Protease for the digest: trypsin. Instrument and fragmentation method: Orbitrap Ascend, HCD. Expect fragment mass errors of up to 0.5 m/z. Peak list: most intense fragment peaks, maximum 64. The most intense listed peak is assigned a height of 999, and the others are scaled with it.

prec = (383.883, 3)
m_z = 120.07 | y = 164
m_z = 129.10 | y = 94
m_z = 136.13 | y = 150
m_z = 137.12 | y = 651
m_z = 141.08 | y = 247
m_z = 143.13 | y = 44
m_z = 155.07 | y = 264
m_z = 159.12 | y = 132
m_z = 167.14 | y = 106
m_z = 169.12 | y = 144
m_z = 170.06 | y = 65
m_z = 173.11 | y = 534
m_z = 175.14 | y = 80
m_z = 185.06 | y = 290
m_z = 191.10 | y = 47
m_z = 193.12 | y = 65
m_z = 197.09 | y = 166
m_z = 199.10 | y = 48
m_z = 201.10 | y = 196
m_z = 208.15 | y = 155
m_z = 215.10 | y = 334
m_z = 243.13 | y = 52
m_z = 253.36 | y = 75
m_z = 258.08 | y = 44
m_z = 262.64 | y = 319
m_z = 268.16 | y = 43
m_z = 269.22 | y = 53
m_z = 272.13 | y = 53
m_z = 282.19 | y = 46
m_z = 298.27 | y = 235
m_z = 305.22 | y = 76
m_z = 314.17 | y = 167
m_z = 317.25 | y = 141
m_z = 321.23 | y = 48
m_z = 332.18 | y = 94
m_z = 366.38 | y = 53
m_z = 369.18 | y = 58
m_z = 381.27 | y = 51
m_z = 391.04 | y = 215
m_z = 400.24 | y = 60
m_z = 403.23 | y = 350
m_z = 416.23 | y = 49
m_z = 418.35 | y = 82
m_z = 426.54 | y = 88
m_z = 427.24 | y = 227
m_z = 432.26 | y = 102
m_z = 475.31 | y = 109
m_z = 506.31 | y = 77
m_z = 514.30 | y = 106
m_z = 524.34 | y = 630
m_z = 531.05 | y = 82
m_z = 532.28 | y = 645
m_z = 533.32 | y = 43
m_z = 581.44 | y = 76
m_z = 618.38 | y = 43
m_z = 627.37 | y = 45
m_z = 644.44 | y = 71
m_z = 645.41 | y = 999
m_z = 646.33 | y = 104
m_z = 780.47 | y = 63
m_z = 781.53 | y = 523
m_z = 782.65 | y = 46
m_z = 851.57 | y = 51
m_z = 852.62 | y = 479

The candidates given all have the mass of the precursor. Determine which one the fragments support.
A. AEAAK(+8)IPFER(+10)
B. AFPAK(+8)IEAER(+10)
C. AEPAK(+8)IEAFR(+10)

Which one? C, AEPAK(+8)IEAFR(+10).

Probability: 0.99
Interpreted peaks:
y1 +R(+10): 185.06
y2 +F: 332.18
y3 +A: 403.23
y4 +E: 532.28
y5 +I: 645.41
y6 +K(+8): 781.53
y7 +A: 852.62
y7 2+: 427.24
y8 2+ +P: 475.31
y8 3+: 317.25
b2 +AE: 201.10
b3 +P: 298.27
b4 +A: 369.18
b5 2+ +K(+8): 253.36
b6 +I: 618.38
y4-H2O: 514.30
y5-H2O: 627.37
y9-H2O 2+: 531.05
a2: 173.11
y5-H2O 2+ or y2-H2O: 314.17
immonium F: 120.07
y4 isotope: 533.32
y5 isotope: 646.33
y6 isotope: 782.65